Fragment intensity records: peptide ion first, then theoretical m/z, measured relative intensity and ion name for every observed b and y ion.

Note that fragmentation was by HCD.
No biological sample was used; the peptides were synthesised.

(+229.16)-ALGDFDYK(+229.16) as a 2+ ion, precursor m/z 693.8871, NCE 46
Masse 301.207, Int. 1.000 [b1]; Masse 376.276, Int. 0.300 [y1]; Masse 414.291, Int. 0.240 [b2]
Masse 471.313, Int. 0.120 [b3]; Masse 539.339, Int. 0.450 [y2]; Masse 586.340, Int. 0.520 [b4]
Masse 654.366, Int. 0.060 [y3]; Masse 733.408, Int. 0.040 [b5]; Masse 801.434, Int. 0.060 [y4]
Masse 848.435, Int. 0.190 [b6]; Masse 973.483, Int. 0.020 [y6]; Masse 1086.567, Int. 0.010 [y7]

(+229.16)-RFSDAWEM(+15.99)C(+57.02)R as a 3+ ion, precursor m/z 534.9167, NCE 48
Masse 175.119, Int. 0.400 [y1]; Masse 193.639, Int. 0.190 [b1^2]; Masse 267.173, Int. 0.070 [b2^2]
Masse 310.690, Int. 0.090 [b3^2]; Masse 335.150, Int. 0.150 [y2]; Masse 368.203, Int. 1.000 [b4^2]
Masse 386.271, Int. 0.050 [b1]; Masse 403.722, Int. 0.140 [b5^2]; Masse 482.185, Int. 0.010 [y3]
Masse 496.761, Int. 0.090 [b6^2]; Masse 561.282, Int. 0.060 [b7^2]; Masse 611.228, Int. 0.010 [y4]
Masse 620.372, Int. 0.020 [b3]; Masse 735.399, Int. 0.130 [b4]; Masse 806.436, Int. 0.050 [b5]
Masse 992.515, Int. 0.010 [b6]

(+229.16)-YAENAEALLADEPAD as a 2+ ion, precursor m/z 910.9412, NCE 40
Masse 134.045, Int. 0.050 [y1]; Masse 205.082, Int. 0.220 [y2]; Masse 302.135, Int. 0.910 [y3]
Masse 393.234, Int. 0.250 [b1]; Masse 464.271, Int. 0.250 [b2]; Masse 593.313, Int. 0.350 [b3]
Masse 707.356, Int. 0.530 [b4]; Masse 778.393, Int. 0.550 [b5]; Masse 907.436, Int. 0.850 [b6]
Masse 978.473, Int. 1.000 [b7]; Masse 1091.557, Int. 0.370 [b8]; Masse 1204.641, Int. 0.060 [b9]
Masse 1390.705, Int. 0.050 [b11]

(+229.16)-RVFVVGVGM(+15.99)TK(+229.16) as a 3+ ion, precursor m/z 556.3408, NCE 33
Masse 193.639, Int. 0.057 [b1^2]; Masse 239.165, Int. 0.045 [y2^2]; Masse 243.174, Int. 0.034 [b2^2]
Masse 312.683, Int. 0.091 [y3^2]; Masse 316.708, Int. 0.114 [b3^2]; Masse 341.194, Int. 0.057 [y4^2]
Masse 366.242, Int. 0.239 [b4^2]; Masse 376.276, Int. 0.739 [y1]; Masse 386.271, Int. 0.023 [b1]
Masse 390.728, Int. 0.057 [y5^2]; Masse 415.776, Int. 0.523 [b5^2]; Masse 419.239, Int. 0.034 [y6^2]
Masse 444.287, Int. 0.898 [b6^2]; Masse 468.773, Int. 0.057 [y7^2]; Masse 477.323, Int. 0.989 [y2]
Masse 493.821, Int. 1.000 [b7^2]; Masse 522.332, Int. 0.784 [b8^2]; Masse 595.849, Int. 0.170 [b9^2]
Masse 624.359, Int. 0.216 [y3]; Masse 646.373, Int. 0.045 [b10^2]; Masse 681.380, Int. 0.614 [y4]
Masse 731.477, Int. 0.182 [b4]; Masse 780.449, Int. 0.045 [y5]; Masse 830.545, Int. 0.205 [b5]
Masse 837.470, Int. 0.159 [y6]; Masse 887.566, Int. 0.455 [b6]; Masse 986.635, Int. 0.159 [b7]
Masse 1043.656, Int. 0.091 [b8]

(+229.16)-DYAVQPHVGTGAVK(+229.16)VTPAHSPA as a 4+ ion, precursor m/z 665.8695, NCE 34
Masse 187.108, Int. 1.000 [y2]; Masse 274.140, Int. 0.240 [y3]; Masse 345.197, Int. 0.080 [b1]
Masse 411.199, Int. 0.030 [y4]; Masse 508.260, Int. 0.060 [b2]; Masse 520.772, Int. 0.530 [b7^2]
Masse 570.306, Int. 0.210 [b8^2]; Masse 579.298, Int. 0.360 [b3]; Masse 598.817, Int. 0.090 [b9^2]
Masse 619.018, Int. 0.030 [y17^3]; Masse 628.024, Int. 0.160 [b14^3]; Masse 649.341, Int. 0.050 [b10^2]
Masse 661.047, Int. 0.150 [b15^3]; Masse 677.851, Int. 0.050 [b11^2]; Masse 678.366, Int. 0.400 [b4]
Masse 682.398, Int. 0.010 [y12^2]; Masse 694.730, Int. 0.280 [b16^3]; Masse 713.370, Int. 0.080 [b12^2]
Masse 718.406, Int. 0.040 [y20^3]; Masse 727.081, Int. 0.030 [b17^3]; Masse 750.760, Int. 0.320 [b18^3]
Masse 761.433, Int. 0.060 [y14^2]; Masse 762.904, Int. 0.020 [b13^2]; Masse 796.446, Int. 0.060 [b19^3]
Masse 806.425, Int. 0.630 [b5]; Masse 810.967, Int. 0.030 [y15^2]; Masse 825.457, Int. 0.060 [b20^3]
Masse 928.023, Int. 0.020 [y17^2]; Masse 991.067, Int. 0.020 [b15^2]; Masse 1040.536, Int. 0.020 [b7]
Masse 1041.587, Int. 0.030 [y19^2]; Masse 1125.636, Int. 0.020 [b18^2]

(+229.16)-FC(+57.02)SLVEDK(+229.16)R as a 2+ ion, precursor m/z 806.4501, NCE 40
Masse 175.119, Int. 0.220 [y1]; Masse 377.239, Int. 0.180 [b1]; Masse 532.377, Int. 1.000 [y2]
Masse 537.269, Int. 0.150 [b2]; Masse 618.334, Int. 0.010 [y8^2]; Masse 624.301, Int. 0.190 [b3]
Masse 647.404, Int. 0.090 [y3]; Masse 719.394, Int. 0.080 [b8^2]; Masse 737.385, Int. 0.210 [b4]
Masse 776.446, Int. 0.140 [y4]; Masse 836.454, Int. 0.150 [b5]; Masse 875.515, Int. 0.050 [y5]
Masse 965.496, Int. 0.090 [b6]; Masse 988.599, Int. 0.050 [y6]; Masse 1075.631, Int. 0.080 [y7]
Masse 1080.523, Int. 0.310 [b7]; Masse 1235.661, Int. 0.100 [y8]

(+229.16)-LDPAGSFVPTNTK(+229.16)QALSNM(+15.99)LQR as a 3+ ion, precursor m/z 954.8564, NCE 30
Masse 175.119, Int. 0.120 [y1]; Masse 343.254, Int. 0.160 [b1]; Masse 458.281, Int. 1.000 [b2]
Masse 770.425, Int. 0.080 [b6]; Masse 917.493, Int. 0.120 [b7]; Masse 924.004, Int. 0.120 [y14^2]
Masse 958.038, Int. 0.040 [b14^2]; Masse 993.557, Int. 0.040 [b15^2]; Masse 1016.561, Int. 0.160 [b8]
Masse 1050.099, Int. 0.040 [b16^2]; Masse 1203.144, Int. 0.120 [y20^2]

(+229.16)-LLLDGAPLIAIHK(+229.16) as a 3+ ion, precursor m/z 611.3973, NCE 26
Masse 257.171, Int. 0.250 [y2^2]; Masse 376.276, Int. 0.750 [y1]; Masse 513.335, Int. 1.000 [y2]
Masse 697.456, Int. 0.250 [y4]; Masse 812.508, Int. 0.500 [b6]; Masse 1022.645, Int. 0.500 [b8]

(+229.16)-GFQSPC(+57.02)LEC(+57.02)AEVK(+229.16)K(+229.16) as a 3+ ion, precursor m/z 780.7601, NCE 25
Masse 287.192, Int. 0.170 [b1]; Masse 367.270, Int. 0.190 [y2^2]; Masse 376.276, Int. 0.570 [y1]
Masse 416.805, Int. 0.920 [y3^2]; Masse 434.260, Int. 0.270 [b2]; Masse 481.326, Int. 0.250 [y4^2]
Masse 516.845, Int. 0.250 [y5^2]; Masse 562.319, Int. 0.470 [b3]; Masse 596.860, Int. 0.810 [y6^2]
Masse 649.351, Int. 0.670 [b4]; Masse 661.381, Int. 0.240 [y7^2]; Masse 717.923, Int. 0.140 [y8^2]
Masse 733.534, Int. 0.440 [y2]; Masse 797.938, Int. 0.070 [y9^2]; Masse 832.602, Int. 0.310 [y3]
Masse 846.465, Int. 1.000 [y10^2]; Masse 889.981, Int. 0.680 [y11^2]; Masse 906.434, Int. 0.240 [b6]
Masse 954.010, Int. 0.340 [y12^2]; Masse 961.645, Int. 0.290 [y4]; Masse 983.002, Int. 0.650 [b13^2]
Masse 1019.518, Int. 0.200 [b7]; Masse 1027.544, Int. 0.190 [y13^2]; Masse 1032.682, Int. 0.160 [y5]
Masse 1148.561, Int. 0.520 [b8]; Masse 1192.712, Int. 0.140 [y6]; Masse 1308.591, Int. 0.050 [b9]
Masse 1321.755, Int. 0.100 [y7]; Masse 1508.671, Int. 0.230 [b11]; Masse 1607.740, Int. 0.050 [b12]

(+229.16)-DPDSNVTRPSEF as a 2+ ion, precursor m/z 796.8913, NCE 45
Masse 166.086, Int. 0.060 [y1]; Masse 295.129, Int. 0.020 [y2]; Masse 345.197, Int. 1.000 [b1]
Masse 382.161, Int. 0.030 [y3]; Masse 442.250, Int. 0.050 [b2]; Masse 479.214, Int. 0.180 [y4]
Masse 557.277, Int. 0.360 [b3]; Masse 557.788, Int. 0.020 [b8^2]; Masse 635.315, Int. 0.050 [y5]
Masse 644.309, Int. 0.130 [b4]; Masse 714.352, Int. 0.010 [b11^2]; Masse 736.362, Int. 0.050 [y6]
Masse 758.352, Int. 0.380 [b5]; Masse 835.431, Int. 0.030 [y7]; Masse 857.420, Int. 0.080 [b6]
Masse 949.474, Int. 0.020 [y8]; Masse 958.468, Int. 0.020 [b7]; Masse 1036.506, Int. 0.230 [y9]
Masse 1151.533, Int. 0.020 [y10]; Masse 1248.585, Int. 0.190 [y11]

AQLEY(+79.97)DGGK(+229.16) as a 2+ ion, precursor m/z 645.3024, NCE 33
Masse 200.103, Int. 1.000 [b2]; Masse 313.187, Int. 0.340 [b3]; Masse 376.276, Int. 0.400 [y1]
Masse 433.297, Int. 0.270 [y2]; Masse 442.230, Int. 0.100 [b4]; Masse 489.213, Int. 0.220 [y6^2]
Masse 490.319, Int. 0.730 [y3]; Masse 545.755, Int. 0.630 [y7^2]; Masse 605.346, Int. 0.770 [y4]
Masse 848.375, Int. 0.700 [y5]; Masse 977.418, Int. 0.370 [y6]; Masse 1090.502, Int. 0.340 [y7]

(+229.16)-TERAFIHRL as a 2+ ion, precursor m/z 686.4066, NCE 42
Masse 288.203, Int. 0.512 [y2]; Masse 331.218, Int. 0.463 [b1]; Masse 344.203, Int. 0.073 [b4^2]
Masse 417.737, Int. 0.293 [b5^2]; Masse 425.262, Int. 0.463 [y3]; Masse 456.780, Int. 0.268 [y7^2]
Masse 460.260, Int. 0.902 [b2]; Masse 474.279, Int. 0.244 [b6^2]; Masse 521.301, Int. 0.244 [y8^2]
Masse 538.346, Int. 0.195 [y4]; Masse 542.809, Int. 1.000 [b7^2]; Masse 616.362, Int. 0.366 [b3]
Masse 620.859, Int. 0.951 [b8^2]; Masse 685.414, Int. 0.219 [y5]; Masse 687.399, Int. 0.098 [b4]
Masse 756.452, Int. 0.488 [y6]; Masse 834.467, Int. 0.463 [b5]; Masse 947.551, Int. 0.561 [b6]
Masse 1084.610, Int. 0.902 [b7]

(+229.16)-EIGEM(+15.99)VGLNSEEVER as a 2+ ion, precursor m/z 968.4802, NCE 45
Masse 175.119, Int. 0.650 [y1]; Masse 304.162, Int. 0.090 [y2]; Masse 359.213, Int. 1.000 [b1]
Masse 403.230, Int. 0.170 [y3]; Masse 472.297, Int. 0.230 [b2]; Masse 529.318, Int. 0.300 [b3]
Masse 532.273, Int. 0.130 [y4]; Masse 658.361, Int. 0.440 [b4]; Masse 661.315, Int. 0.060 [y5]
Masse 748.347, Int. 0.060 [y6]; Masse 805.396, Int. 0.040 [b5]; Masse 862.390, Int. 0.040 [y7]
Masse 961.486, Int. 0.020 [b7]; Masse 975.474, Int. 0.020 [y8]; Masse 1032.496, Int. 0.060 [y9]
Masse 1131.564, Int. 0.040 [y10]

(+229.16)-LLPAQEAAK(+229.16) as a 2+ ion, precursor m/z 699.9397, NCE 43
Masse 343.254, Int. 1.000 [b1]; Masse 376.276, Int. 0.230 [y1]; Masse 447.313, Int. 0.180 [y2]
Masse 456.338, Int. 0.450 [b2]; Masse 472.274, Int. 0.010 [y7^2]; Masse 518.350, Int. 0.200 [y3]
Masse 553.391, Int. 0.010 [b3]; Masse 624.428, Int. 0.040 [b4]; Masse 647.393, Int. 0.120 [y4]
Masse 752.487, Int. 0.040 [b5]; Masse 775.451, Int. 0.060 [y5]; Masse 846.488, Int. 0.060 [y6]
Masse 881.529, Int. 0.040 [b6]; Masse 943.541, Int. 0.290 [y7]; Masse 952.567, Int. 0.020 [b7]
Masse 1056.625, Int. 0.050 [y8]